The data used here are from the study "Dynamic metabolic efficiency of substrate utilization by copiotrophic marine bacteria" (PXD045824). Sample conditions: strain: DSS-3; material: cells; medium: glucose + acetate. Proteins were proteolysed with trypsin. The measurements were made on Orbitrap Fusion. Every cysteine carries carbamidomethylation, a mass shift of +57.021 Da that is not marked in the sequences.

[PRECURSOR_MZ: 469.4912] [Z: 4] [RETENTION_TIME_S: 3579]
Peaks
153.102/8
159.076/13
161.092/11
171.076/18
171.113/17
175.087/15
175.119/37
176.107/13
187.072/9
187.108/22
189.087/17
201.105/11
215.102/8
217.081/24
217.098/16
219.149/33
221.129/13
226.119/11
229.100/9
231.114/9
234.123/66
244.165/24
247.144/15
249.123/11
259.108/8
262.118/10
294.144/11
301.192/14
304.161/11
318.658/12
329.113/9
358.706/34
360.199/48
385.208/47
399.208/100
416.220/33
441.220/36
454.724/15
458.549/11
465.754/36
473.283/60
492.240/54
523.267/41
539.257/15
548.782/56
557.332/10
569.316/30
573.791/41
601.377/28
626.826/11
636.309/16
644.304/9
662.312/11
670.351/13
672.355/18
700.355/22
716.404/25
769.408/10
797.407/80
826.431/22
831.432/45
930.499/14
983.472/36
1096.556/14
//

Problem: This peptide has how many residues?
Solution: Number of residues: 17.

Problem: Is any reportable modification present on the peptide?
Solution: No, nothing to report.

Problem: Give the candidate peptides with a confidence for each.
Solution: VFTSSTGVIGEPMKHER
Match confidence: confident, 99%

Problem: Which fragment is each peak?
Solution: 399.208 y6 2+; 797.407 y6; 234.123 y5 3+; 548.782 y9 2+; 492.240 y8 2+; 175.119 y1; 441.220 y3; 983.472 y8; 219.149 a2; 569.316 y4; 700.355 y5; 171.076 int(TS-H2O); 171.113 int(IG); 189.087 int(TS); 247.144 b2; 454.724 y7-H2O 2+; 1096.556 y9; 159.076 int(TG); 221.129 int(FT-CO); 626.826 y11 2+; 161.092 int(TS-CO); 249.123 int(FT); 201.105 int(PM-CO); 304.161 y2; 662.312 b7-H2O; 229.100 int(PM); 231.114 int(FT-H2O); 187.072 int(GE)
Apparently also in the isolation window: NFTDVDDKINAR, 3+, precursor 469.90. Ions: 262.118 b2; 360.199 y3; 473.283 y4; 601.377 y5; 716.404 y6; 831.432 y7; 930.499 y8